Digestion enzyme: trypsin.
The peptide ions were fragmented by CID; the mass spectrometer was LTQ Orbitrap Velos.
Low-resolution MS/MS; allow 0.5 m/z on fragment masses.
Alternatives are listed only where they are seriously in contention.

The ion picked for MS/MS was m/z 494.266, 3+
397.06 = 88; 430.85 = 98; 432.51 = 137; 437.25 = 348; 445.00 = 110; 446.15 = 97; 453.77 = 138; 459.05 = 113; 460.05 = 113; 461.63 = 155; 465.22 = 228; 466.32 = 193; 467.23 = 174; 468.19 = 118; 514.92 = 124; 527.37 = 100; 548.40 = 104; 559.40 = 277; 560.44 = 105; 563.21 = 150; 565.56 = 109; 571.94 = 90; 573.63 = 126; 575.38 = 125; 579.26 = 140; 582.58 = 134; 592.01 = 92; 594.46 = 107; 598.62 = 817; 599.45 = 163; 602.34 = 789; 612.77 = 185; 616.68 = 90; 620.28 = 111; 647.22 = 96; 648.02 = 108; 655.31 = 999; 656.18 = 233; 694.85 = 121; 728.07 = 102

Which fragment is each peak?
598.62	y10 2+
655.31	y11 2+ +L
437.25	y11 3+

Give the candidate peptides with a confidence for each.
ATLAM[+15.9949]LFEKPSTR 90%

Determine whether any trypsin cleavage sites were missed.
No.

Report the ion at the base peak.
Assignment for m/z 655.31: y11 2+, i.e. the last 11 residues (LAMLFEKPSTR), charge 2+.